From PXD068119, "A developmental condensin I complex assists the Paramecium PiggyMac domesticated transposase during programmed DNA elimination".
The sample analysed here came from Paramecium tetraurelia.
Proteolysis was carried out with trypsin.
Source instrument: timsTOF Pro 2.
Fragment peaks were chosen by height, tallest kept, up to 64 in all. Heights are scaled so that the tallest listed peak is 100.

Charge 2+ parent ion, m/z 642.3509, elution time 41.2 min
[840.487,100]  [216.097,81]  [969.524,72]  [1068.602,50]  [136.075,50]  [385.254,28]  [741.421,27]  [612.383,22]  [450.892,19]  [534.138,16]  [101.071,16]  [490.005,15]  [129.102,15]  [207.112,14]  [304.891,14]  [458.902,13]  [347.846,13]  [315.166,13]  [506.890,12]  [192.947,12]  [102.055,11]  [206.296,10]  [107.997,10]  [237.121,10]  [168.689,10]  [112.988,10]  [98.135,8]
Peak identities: [(385.254, "y3 +PLR"), (612.383, "y5 +QV"), (741.421, "y6 +E"), (840.487, "y7 +V"), (969.524, "y8 +E"), (1068.602, "y9 +V"), (216.097, "b2 +TN"), (315.166, "b3 +V"), (101.071, "immonium Q"), (102.055, "immonium E")]
Proposed peptide: TNVEVEQVPLR
Certainty: high, 99%
Chemical formula: C55H94N16O19 | Calculated mass: 1282.6881 Da | Share of listed intensity explained: 63% | Cleavages seen: 6 of 10 | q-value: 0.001 | Protein's organism: Paramecium tetraurelia | Precursor neutral mass: 1282.687 Da | Residues whose order the peaks leave open: T1-N2, Q7-V8, P9-R11